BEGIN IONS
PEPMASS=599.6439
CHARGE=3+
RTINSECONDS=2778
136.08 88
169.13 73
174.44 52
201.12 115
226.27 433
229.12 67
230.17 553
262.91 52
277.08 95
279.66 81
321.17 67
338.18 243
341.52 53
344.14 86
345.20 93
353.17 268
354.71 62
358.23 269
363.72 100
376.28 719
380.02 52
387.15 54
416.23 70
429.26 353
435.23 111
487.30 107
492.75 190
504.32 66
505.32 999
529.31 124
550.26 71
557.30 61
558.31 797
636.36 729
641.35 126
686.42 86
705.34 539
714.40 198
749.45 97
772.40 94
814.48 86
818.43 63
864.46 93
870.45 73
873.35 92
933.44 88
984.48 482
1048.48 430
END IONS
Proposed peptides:
#1 [TMT6plex]-QAEM[Oxidation]LDDLMEK[TMT6plex], 99%
PTMs: a TMT 6/10/11-plex tag on the N-terminus, oxidation on M4 and a TMT 6/10/11-plex tag on K11; Calculated mass: 1795.9102 Da; Error: -0.2 ppm; Matched intensity: 68%; Backbone bonds with an ion: 10 of 10; Protein match: Adenylate kinase 2, mitochondrial (AK2, P54819); Residues: 107-117; Protein's organism: Homo sapiens; Order not shown by the fragments: none
Marked peaks:
mz,ion
505.32,y2
558.31,b3
636.36,y3
376.28,y1
230.17,intact tag
705.34,b4
984.48,b7-CH4SO
1048.48,b7
429.26,b2
358.23,b1
641.35,b4-CH4SO
201.12,int LD-CO
487.30,y2-H2O
749.45,y4
277.08,int EM[Oxidation]
864.46,y5
344.14,int LDD
229.12,int LD
818.43,b5

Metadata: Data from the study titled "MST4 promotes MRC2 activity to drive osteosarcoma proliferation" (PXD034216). Sample source (organism): Homo sapiens. Sample details: strain: SaOS-2; material: osteosarcoma cells; tmt mix: MST4 overexpression and empty vector control, three replicates each. Protease: trypsin. Precursors were fragmented using HCD; instrument: Orbitrap Fusion.